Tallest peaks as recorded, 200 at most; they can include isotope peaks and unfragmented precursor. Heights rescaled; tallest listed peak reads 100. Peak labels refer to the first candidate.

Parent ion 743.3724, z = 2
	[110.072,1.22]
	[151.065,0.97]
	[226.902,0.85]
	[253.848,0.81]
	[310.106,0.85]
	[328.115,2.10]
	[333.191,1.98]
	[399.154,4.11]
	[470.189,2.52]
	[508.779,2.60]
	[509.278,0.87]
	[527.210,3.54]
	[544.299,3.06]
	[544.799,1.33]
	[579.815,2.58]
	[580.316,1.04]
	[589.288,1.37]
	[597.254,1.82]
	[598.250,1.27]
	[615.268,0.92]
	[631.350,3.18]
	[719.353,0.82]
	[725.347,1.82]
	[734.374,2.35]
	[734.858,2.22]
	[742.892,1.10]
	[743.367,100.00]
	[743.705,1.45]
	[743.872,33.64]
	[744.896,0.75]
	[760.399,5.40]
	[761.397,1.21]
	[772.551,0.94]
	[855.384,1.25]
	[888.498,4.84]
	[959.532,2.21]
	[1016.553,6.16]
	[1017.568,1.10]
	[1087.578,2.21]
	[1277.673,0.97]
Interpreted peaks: 333.191 is y3, 631.350 is y6, 760.399 is y7, 888.498 is y8, 959.532 is y9, 1016.553 is y10, 508.779 is y10 2+, 1087.578 is y11, 544.299 is y11 2+, 579.815 is y12 2+, 328.115 is b3, 399.154 is b4, 470.189 is b5, 527.210 is b6, 598.250 is b7, 855.384 is b9, 310.106 is b3-H2O, 734.374 is parent-H2O 2+, 734.858 is parent-NH3 2+, 743.367 is parent 2+, 509.278 is y10 2+ isotope, 544.799 is y11 2+ isotope, 580.316 is y12 2+ isotope, 743.872 is parent 2+ isotope, 761.397 is y7 isotope
Candidates:
- (-17.03)-QSEAAGAKEQAVASR: almost certain, 99%
Chemical formula: C60H100N20O24 | Theoretical neutral mass: 1484.7219 Da | Precursor mass error: +5.6 ppm | Share of listed intensity explained: 92% | Neutral mass: 1484.730 Da

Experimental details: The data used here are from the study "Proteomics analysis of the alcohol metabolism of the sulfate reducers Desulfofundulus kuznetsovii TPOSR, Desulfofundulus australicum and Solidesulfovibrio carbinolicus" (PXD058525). Experimental condition: material: cells; genotype: wild type; treatment: electron donor: ethanol; dose: 20 mM; medium: sulfate basal medium with cobalt and vitamin B12; time: mid-exponential phase. The protease used was trypsin. Data were collected with HCD fragmentation on Orbitrap Exploris 480.